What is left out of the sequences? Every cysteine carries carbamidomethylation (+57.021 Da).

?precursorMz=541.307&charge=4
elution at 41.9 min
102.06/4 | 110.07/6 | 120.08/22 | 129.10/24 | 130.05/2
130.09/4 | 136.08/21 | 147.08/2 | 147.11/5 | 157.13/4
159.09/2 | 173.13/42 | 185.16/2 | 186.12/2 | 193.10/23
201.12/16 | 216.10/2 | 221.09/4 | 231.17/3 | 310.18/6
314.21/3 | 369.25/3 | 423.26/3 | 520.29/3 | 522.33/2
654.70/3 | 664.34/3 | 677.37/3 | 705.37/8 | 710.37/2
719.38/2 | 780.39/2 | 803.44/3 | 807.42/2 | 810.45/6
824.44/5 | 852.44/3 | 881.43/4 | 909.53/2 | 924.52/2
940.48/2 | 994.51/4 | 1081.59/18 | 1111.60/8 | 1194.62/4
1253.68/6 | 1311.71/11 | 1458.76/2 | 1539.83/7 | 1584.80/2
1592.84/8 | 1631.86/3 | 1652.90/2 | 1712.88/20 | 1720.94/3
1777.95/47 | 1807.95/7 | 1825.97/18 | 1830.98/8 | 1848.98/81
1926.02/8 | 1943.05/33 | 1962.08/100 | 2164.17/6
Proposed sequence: SLLAGKVRPSDEVCKVLYK (secure)
Monoisotopic mass: 2161.1929 Da | Source protein: Cystathionine beta-synthase (Cbs, Q91WT9) | Precursor neutral mass: 2161.199 Da | Residues whose order the peaks leave open: S1-L2, V7-E12, C14-V16
Fragment annotation: imm E (102.06) | y1-H2O (129.10) | y1-NH3 (130.09) | imm Y (136.08) | y2-NH3^2+ (147.08) | y1 (147.11) | a2 (173.13) | GK internal (186.12) | b2 (201.12) | y2 (310.18) | b3 (314.21) | y3 (423.26) | y17^3+ (654.70) | y6 (810.45) | y7 (909.53) | b12 (1253.68) | y13 (1592.84) | y14 (1720.94) | y15 (1777.95) | y16-H2O (1830.98) | y16 (1848.98) | y17 (1962.08)

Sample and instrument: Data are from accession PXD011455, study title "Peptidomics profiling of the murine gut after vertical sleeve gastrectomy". Taxonomy: Mus musculus. Tissue homogenised in 6M guanidine HCl, proteins precipitated with 80% acetonitrile, HLB micro-elution SPE, reduction and alkylation; nano and normal flow LC-MS/MS on Ultimate 3000 with Q Exactive Plus, data-dependent acquisition, intact peptide search. Conditions of this sample: extract: 80% acetonitrile supernatant, HLB solid phase extraction, reduced and alkylated peptides. Enzyme: none (no digestion step).